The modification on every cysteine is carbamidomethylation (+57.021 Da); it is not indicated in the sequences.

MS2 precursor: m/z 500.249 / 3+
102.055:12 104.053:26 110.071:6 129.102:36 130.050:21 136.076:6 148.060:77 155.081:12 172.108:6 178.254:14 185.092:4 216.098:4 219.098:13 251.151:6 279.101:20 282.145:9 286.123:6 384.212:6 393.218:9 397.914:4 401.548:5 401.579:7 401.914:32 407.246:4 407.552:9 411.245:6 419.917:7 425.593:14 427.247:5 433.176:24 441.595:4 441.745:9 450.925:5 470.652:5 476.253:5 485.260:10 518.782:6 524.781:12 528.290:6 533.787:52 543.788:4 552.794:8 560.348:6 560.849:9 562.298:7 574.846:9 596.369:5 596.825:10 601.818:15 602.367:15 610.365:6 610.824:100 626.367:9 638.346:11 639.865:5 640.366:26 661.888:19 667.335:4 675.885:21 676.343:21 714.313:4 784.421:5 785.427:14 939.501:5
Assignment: RGKGEKEPPSPGME (high)
PTMs: none; Molecular formula: C62H103N19O22S; Calculated mass: 1497.7246 Da; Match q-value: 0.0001; Source protein: Ribosomal RNA processing protein 1 homolog A (RRP1, P56182); Location: 374-387; Precursor neutral mass: 1497.725 Da
Matched peaks: 102.055 -> Imm-E, 104.053 -> Imm-M, 130.050 -> y1-H2O, 148.060 -> y1, 155.081 -> internal PG, 185.092 -> internal PS, 279.101 -> y2, 282.145 -> internal PPS, 286.123 -> internal PGM, 384.212 -> b7-H2O^2, 393.218 -> b7^2, 433.176 -> y4, 441.745 -> b8^2, 524.781 -> b10-H2O^2, 528.290 -> b5, 533.787 -> b10^2, 601.818 -> b12-H2O^2, 610.824 -> b12^2, 667.335 -> b13-H2O^2, 676.343 -> b13^2, 714.313 -> y7, 785.427 -> b7

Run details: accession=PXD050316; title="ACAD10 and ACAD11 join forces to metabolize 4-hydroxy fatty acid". The sample originates from Homo sapiens. Experimental condition: material: cell lysate affinity pull-down; extract: anti-HA pull-down. Enzyme used for proteolysis: Glu-C. The measurements used Orbitrap Fusion Lumos as the mass spectrometer and HCD for fragmentation.